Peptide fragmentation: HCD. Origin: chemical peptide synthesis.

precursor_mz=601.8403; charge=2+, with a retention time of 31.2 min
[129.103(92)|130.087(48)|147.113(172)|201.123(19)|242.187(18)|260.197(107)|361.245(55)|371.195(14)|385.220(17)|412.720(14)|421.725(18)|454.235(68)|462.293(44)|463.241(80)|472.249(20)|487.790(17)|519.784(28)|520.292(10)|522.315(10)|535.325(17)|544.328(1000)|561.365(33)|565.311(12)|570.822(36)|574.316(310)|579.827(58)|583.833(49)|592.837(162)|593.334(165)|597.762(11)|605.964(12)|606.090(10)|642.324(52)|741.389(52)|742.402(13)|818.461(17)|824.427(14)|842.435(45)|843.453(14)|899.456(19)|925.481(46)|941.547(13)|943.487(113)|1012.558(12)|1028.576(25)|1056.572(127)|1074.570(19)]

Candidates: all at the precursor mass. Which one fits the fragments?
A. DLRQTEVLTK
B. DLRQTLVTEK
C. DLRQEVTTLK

C.

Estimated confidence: 99%
Identified fragments: y9++ 544.328 | y1 147.113 | p-NH3++ 593.334 | p-H2O++ 592.837 | b9 1056.572 | b8 943.487 | y2 260.197 | y1-H2O 129.103 | b8-H2O++ 463.241 | y3 361.245 | b6 741.389 | b5 642.324 | y1-NH3 130.087 | b8-H2O 925.481 | b7 842.435 | y4 462.293 | y5 561.365 | b9-H2O++ 519.784 | a9 1028.576 | b8++ 472.249 | a2 201.123 | b7++ 421.725 | y2-H2O 242.187 | b3 385.220 | y9-H2O++ 535.325 | y8++ 487.790 | y7 818.461 | b7-H2O 824.427 | b7-H2O++ 412.720 | b6++ 371.195